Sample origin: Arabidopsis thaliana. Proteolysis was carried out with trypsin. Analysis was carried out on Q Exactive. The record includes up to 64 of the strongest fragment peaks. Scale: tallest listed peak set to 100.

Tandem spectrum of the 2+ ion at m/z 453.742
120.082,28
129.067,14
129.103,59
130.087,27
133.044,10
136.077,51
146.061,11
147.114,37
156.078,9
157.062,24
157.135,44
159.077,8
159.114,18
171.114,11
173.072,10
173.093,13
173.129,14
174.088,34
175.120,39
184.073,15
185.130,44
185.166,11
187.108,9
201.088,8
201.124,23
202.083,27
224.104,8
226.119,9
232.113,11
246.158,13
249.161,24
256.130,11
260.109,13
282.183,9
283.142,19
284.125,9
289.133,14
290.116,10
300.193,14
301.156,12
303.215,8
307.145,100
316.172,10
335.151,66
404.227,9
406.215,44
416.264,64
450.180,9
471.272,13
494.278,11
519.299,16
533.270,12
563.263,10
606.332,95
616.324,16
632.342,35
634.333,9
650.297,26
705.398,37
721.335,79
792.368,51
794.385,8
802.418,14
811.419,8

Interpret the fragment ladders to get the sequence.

Neutral precursor mass: 905.469 Da, from m/z 453.742 at charge 2+.

y series (read from the C-terminus; start 19.018, water plus a proton):
y1 147.114: +128.096 = K
y2 307.145: +160.031 = C(+57.02)
y3 406.215: +99.070 = V
y4 519.299: +113.084 = L/I
y5 606.332: +87.033 = S
y6 705.398: +99.066 = V
Subtract the last y ion from the whole peptide (MH+): 201.08 = a mass that would fit N + S

We read the b series from the N-terminus, starting from a proton (1.007):
b2 202.083: +201.076 = a mass that would fit N + S
b3 301.156: +99.073 = V

What the steps support is <gap 201.076>VSLVC[Carbamidomethyl]K; they leave the rest open. Any L could be I.

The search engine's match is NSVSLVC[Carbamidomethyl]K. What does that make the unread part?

The gap of 201.076 is NS, calculated 201.075.
The peptide's calculated mass is 905.464 Da.

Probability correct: 99%
Fragment assignments: 147.114 = y1 +K | 307.145 = y2 +C[Carbamidomethyl] | 406.215 = y3 +V | 519.299 = y4 +L | 606.332 = y5 +S | 705.398 = y6 +V | 202.083 = b2 +NS | 301.156 = b3 +V | 129.103 = y1-H2O | 130.087 = y1-NH3 | 289.133 = y2-H2O | 290.116 = y2-NH3 | 184.073 = b2-H2O | 283.142 = b3-H2O | 284.125 = b3-NH3 | 174.088 = a2 | 282.183 = internal VSL-H2O | 300.193 = internal VSL | 133.044 = C(cam) immonium